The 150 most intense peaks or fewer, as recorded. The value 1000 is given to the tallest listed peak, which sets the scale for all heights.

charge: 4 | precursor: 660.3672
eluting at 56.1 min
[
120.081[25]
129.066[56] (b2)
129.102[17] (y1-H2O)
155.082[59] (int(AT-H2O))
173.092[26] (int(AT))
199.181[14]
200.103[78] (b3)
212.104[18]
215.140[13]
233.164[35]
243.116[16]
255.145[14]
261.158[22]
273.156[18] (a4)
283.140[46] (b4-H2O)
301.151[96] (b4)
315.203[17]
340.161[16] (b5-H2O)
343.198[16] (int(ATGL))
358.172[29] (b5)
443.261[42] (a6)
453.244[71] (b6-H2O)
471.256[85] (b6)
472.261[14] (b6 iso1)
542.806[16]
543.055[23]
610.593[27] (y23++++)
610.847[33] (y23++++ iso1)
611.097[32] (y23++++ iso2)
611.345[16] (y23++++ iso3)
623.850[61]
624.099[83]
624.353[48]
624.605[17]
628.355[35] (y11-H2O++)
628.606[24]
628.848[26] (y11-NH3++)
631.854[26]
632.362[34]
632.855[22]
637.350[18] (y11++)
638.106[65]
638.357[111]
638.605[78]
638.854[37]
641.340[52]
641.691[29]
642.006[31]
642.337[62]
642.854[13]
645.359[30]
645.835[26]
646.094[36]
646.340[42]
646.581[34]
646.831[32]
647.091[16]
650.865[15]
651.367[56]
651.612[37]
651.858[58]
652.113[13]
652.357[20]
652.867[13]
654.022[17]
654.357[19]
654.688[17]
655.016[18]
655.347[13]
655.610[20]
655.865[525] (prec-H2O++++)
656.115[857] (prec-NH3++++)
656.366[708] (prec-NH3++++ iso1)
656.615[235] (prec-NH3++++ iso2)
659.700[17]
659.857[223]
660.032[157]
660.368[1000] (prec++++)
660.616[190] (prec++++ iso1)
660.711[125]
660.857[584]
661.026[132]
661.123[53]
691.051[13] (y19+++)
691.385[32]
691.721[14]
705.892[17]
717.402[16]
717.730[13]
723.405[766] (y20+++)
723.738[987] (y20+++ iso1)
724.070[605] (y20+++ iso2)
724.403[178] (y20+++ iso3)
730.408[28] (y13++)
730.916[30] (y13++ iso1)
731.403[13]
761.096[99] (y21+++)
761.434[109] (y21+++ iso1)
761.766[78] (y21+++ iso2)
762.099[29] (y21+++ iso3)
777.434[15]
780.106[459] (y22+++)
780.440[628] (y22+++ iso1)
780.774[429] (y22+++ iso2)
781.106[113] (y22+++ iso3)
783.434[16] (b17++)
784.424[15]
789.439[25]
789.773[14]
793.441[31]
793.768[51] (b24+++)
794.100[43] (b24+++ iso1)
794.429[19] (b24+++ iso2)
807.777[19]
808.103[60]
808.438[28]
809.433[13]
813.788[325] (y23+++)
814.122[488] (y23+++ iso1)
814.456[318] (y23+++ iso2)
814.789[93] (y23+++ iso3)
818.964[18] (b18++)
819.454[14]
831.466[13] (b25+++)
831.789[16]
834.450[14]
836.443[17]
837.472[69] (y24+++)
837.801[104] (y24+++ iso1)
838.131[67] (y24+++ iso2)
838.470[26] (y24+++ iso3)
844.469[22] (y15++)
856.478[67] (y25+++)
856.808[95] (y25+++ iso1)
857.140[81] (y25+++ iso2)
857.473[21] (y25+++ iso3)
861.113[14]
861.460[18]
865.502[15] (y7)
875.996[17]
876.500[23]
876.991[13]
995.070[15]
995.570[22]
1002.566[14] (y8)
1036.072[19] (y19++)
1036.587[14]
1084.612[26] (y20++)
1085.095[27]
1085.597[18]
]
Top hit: AGATGLPPTGKDISVSLAHELYSLLK (0.99)
Modified residues: none
Chemical formula: C119H196N30O37
Calculated mass: 2637.4378 Da
Error: +0.7 ppm
Share of listed intensity explained: 76%
Bond coverage: 15 of 25
Precursor neutral mass: 2637.440 Da
Order not fixed by the main ion series: P8-K11, D12-I13, S14-V15, S16-L17, E20-L24

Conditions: The fragmentation method was HCD. Source: synthetic peptides.